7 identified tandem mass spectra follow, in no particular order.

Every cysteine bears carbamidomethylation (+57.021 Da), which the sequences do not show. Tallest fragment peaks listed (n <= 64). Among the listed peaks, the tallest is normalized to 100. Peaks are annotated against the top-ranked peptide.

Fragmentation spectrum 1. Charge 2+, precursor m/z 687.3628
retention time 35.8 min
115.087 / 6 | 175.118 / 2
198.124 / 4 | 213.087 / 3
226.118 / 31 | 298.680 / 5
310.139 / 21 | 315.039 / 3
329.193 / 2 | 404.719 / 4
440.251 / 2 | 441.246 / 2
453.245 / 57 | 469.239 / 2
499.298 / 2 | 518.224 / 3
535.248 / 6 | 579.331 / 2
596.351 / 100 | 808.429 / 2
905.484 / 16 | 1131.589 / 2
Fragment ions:
mz,ion
175.118,y1 +R
499.298,y4 +PVQ
596.351,y5 +P
808.429,y7 +PD
404.719,y7++
905.484,y8 +P
453.245,y8++
469.239,b5
226.118,b3-H2O
441.246,a5
213.087,int(PD)
310.139,int(PPD)
535.248,int(PQPPD)
Peptide call: SGVPQPPDPPVQR
Confidence: good, 90%

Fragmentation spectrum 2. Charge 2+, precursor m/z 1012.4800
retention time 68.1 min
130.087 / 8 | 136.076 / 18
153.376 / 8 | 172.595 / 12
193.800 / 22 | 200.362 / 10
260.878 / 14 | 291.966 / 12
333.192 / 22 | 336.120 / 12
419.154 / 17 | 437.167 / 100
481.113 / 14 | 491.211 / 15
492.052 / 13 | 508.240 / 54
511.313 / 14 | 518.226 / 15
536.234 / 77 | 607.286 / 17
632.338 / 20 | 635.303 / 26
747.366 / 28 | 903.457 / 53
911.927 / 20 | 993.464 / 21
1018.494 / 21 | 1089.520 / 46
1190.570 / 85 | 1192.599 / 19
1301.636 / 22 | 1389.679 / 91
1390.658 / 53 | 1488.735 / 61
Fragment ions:
mz,ion
333.192,y2 +WK
632.338,y5 +ADL
747.366,y6 +D
903.457,y8 +GV
1018.494,y9 +D
1089.520,y10 +A
1190.570,y11 +T
1488.735,y14 +VAQ
437.167,b4
536.234,b5 +V
635.303,b6 +V
130.087,y1-NH3
419.154,b4-H2O
518.226,b5-H2O
508.240,a5
336.120,int(GYD)
136.076,imm Y
Peptide call: TGYDVVAQTADGVDADLWK
Confidence: firm, 99%

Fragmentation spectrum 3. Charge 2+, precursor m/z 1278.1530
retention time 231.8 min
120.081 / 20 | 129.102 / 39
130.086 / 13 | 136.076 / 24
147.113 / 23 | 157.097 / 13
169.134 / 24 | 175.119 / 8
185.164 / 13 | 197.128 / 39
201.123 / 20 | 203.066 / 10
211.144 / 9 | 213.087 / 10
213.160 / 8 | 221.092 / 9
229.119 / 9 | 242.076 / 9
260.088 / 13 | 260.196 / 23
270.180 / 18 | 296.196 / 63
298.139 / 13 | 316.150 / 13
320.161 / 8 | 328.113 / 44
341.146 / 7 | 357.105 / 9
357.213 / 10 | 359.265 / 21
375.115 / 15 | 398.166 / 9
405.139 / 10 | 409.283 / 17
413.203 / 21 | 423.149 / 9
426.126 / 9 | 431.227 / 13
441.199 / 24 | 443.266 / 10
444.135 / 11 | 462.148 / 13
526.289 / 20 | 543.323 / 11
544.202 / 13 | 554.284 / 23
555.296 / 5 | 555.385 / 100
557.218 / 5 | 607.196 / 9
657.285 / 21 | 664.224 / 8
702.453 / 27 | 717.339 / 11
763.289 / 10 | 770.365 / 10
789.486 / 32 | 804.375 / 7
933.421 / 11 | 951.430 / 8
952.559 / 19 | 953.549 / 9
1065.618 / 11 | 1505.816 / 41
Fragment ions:
mz,ion
147.113,y1 +K
260.196,y2 +I
359.265,y3 +V
555.385,y5 +PV
702.453,y6 +F
789.486,y7 +S
1505.816,y13
157.097,b2 +GV
270.180,b3 +I
357.213,b4 +S
130.086,y1-NH3
129.102,a2
242.076,int(SDG-H2O)
260.088,int(SDG)
296.196,int(PVV)
298.139,int(ISD-H2O)
316.150,int(ISD)
320.161,int(YGV)
328.113,int(PDD)
375.115,int(SDGN[Deamidated])
409.283,int(PVVI)
423.149,int(GN[Deamidated]SY)
431.227,int(SFPV)
441.199,int(PDDL)
443.266,int(FPVV)
554.284,int(PDDLL)
717.339,int(PDDLLY)
120.081,imm F
136.076,imm Y
Peptide call: GVISDGN[Deamidated]SYGVPDDLLYSFPVVIK
Confidence: good, 85%
Competing matches: GVISDGNSYGVPDDLLYSFPVVIK at M+1 (speculative, 10%)
Deamidation and a 13C precursor both add about 1 Da.

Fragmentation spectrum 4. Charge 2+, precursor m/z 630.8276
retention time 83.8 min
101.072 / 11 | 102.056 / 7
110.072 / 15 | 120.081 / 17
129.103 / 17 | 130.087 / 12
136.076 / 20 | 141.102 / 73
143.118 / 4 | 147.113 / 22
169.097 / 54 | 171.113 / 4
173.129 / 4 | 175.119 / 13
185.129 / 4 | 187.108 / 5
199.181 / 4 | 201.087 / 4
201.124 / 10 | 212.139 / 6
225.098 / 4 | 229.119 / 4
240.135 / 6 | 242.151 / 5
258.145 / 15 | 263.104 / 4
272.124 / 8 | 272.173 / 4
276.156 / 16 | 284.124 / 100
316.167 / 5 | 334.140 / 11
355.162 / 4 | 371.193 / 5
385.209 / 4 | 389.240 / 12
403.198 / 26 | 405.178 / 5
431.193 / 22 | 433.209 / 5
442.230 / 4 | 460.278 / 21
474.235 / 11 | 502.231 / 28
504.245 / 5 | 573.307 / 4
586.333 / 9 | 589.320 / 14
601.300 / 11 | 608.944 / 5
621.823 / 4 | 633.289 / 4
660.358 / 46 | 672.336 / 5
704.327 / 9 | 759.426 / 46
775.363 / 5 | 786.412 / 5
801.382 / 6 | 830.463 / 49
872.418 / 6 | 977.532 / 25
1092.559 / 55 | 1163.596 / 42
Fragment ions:
mz,ion
147.113,y1 +K
276.156,y2 +E
389.240,y3 +L
460.278,y4 +A
589.320,y5 +E
660.358,y6 +A
759.426,y7 +V
830.463,y8 +A
977.532,y9 +F
1092.559,y10 +D
1163.596,y11 +A
169.097,b2 +PA
284.124,b3 +D
431.193,b4 +F
502.231,b5 +A
601.300,b6 +V
672.336,b7 +A
801.382,b8 +E
872.418,b9 +A
129.103,y1-H2O
130.087,y1-NH3
258.145,y2-H2O
141.102,a2
403.198,a4
474.235,a5
573.307,a6
621.823,precursor-H2O++
143.118,int(AV-CO)
171.113,int(AV)
185.129,int(AL)
201.087,int(AE)
242.151,int(AVA)
263.104,int(DF)
272.124,int(AEA)
334.140,int(ADF)
371.193,int(AVAE)
385.209,int(AEAL)
405.178,int(ADFA)
433.209,int(DFAV)
102.056,imm E
120.081,imm F
Peptide call: PADFAVAEALEK
Confidence: firm, 99%

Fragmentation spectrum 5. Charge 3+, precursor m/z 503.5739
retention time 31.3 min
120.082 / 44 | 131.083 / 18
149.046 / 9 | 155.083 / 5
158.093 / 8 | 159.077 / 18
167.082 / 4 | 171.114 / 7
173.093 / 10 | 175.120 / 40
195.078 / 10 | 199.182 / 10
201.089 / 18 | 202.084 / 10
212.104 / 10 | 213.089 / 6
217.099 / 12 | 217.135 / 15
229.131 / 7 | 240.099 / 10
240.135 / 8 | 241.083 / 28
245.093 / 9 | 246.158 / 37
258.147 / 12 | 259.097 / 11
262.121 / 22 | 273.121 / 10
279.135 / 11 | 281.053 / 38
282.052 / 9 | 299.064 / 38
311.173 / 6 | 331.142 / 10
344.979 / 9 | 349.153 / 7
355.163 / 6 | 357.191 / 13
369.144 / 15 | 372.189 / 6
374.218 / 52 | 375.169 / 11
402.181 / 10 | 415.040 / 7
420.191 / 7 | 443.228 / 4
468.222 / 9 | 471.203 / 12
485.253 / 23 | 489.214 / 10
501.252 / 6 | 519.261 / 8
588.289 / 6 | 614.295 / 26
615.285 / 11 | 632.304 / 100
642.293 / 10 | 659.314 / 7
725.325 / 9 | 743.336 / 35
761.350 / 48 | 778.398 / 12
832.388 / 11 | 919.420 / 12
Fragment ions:
mz,ion
175.120,y1 +R
246.158,y2 +A
374.218,y3 +Q
632.304,y5 +EE
761.350,y6 +E
832.388,y7 +A
919.420,y8 +S
262.121,b2 +FN
349.153,b3 +S
420.191,b4 +A
519.261,b5 +V
158.093,y1-NH3
229.131,y2-NH3
357.191,y3-NH3
485.253,y4-H2O
614.295,y5-H2O
743.336,y6-H2O
245.093,b2-NH3
331.142,b3-H2O
402.181,b4-H2O
501.252,b5-H2O
659.314,b7-H2O
131.083,int(SA-CO)
159.077,int(SA)
171.114,int(AV)
173.093,int(AE-CO)
201.089,int(AE)
202.084,int(NS)
240.135,int(SAV-H2O)
241.083,int(EE-H2O)
258.147,int(SAV)
259.097,int(EE)
273.121,int(NSA)
372.189,int(NSAV)
120.082,imm F
Peptide call: FNSAVASAEEEQAR
Confidence: firm, 99%

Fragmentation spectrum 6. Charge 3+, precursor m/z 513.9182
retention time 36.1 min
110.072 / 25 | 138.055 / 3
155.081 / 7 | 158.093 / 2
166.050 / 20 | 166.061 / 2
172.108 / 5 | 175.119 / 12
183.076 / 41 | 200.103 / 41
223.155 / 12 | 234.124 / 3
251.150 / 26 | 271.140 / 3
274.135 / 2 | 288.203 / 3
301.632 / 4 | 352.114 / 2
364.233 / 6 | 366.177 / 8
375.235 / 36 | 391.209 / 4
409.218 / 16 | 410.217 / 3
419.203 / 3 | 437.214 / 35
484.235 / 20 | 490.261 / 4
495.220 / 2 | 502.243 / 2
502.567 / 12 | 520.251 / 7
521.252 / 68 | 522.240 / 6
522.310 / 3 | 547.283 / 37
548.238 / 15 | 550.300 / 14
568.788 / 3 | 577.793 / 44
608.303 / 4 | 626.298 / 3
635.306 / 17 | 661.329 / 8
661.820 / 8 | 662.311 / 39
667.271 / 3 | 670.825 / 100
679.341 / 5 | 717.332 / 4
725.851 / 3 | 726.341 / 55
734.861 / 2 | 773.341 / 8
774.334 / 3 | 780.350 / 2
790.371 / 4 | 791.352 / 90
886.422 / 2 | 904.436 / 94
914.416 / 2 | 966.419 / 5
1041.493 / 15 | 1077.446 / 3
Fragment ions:
mz,ion
175.119,y1 +R
288.203,y2 +I
375.235,y3 +S
490.261,y4 +D
547.283,y5 +G
662.311,y6 +D
791.352,y7 +E
904.436,y8 +I
1041.493,y9 +H
521.252,y9++
577.793,y10++ +L
635.306,y11++ +D
670.825,y12++ +A
734.861,y13++ +Q
200.103,b2 +AQ
271.140,b3 +A
158.093,y1-NH3
773.341,y7-H2O
886.422,y8-H2O
568.788,y10-H2O++
626.298,y11-H2O++
661.820,y12-H2O++
725.851,y13-H2O++
726.341,y13-NH3++
183.076,b2-NH3
172.108,a2
223.155,int(LH-CO)
251.150,int(LH)
364.233,int(LHI)
366.177,int(DLH)
437.214,int(ADLH)
495.220,int(HIED)
110.072,imm H
Peptide call: AQADLHIEDGDSIR
Confidence: firm, 99%

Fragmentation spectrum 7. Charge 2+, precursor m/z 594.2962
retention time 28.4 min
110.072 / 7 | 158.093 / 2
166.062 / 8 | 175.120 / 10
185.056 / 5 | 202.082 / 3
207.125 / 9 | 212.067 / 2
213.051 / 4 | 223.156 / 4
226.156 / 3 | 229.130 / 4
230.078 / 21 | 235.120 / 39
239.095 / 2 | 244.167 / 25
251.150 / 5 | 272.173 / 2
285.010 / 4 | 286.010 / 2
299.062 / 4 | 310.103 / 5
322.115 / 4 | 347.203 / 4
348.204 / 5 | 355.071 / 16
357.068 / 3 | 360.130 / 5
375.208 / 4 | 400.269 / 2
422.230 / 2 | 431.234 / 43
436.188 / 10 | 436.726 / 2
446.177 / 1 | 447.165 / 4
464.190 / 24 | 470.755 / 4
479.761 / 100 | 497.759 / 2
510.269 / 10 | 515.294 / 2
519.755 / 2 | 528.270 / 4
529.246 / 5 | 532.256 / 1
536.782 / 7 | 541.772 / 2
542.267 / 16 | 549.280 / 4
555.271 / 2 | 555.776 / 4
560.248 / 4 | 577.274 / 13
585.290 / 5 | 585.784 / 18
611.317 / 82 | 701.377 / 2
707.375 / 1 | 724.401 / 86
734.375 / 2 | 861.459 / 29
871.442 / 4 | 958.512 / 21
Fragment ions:
mz,ion
175.120,y1 +R
347.203,y3 +TA
510.269,y4 +Y
611.317,y5 +T
724.401,y6 +I
861.459,y7 +H
431.234,y7++
958.512,y8 +P
479.761,y8++
536.782,y9++ +N
230.078,b2 +DN
464.190,b4 +PH
577.274,b5 +I
158.093,y1-NH3
229.130,y2-NH3
707.375,y6-NH3
422.230,y7-H2O++
470.755,y8-H2O++
528.270,y9-NH3++
212.067,b2-H2O
213.051,b2-NH3
310.103,b3-NH3
446.177,b4-H2O
447.165,b4-NH3
560.248,b5-NH3
202.082,a2
549.280,a5
585.290,precursor-H2O++
585.784,precursor-NH3++
207.125,int(PH-CO)
223.156,int(HI-CO)
235.120,int(PH)
251.150,int(HI)
348.204,int(PHI)
110.072,imm H
Peptide call: DNPHITYTAR
Confidence: firm, 99%

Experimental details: The specimen is from Homo sapiens. The technique used to fragment the peptides was HCD.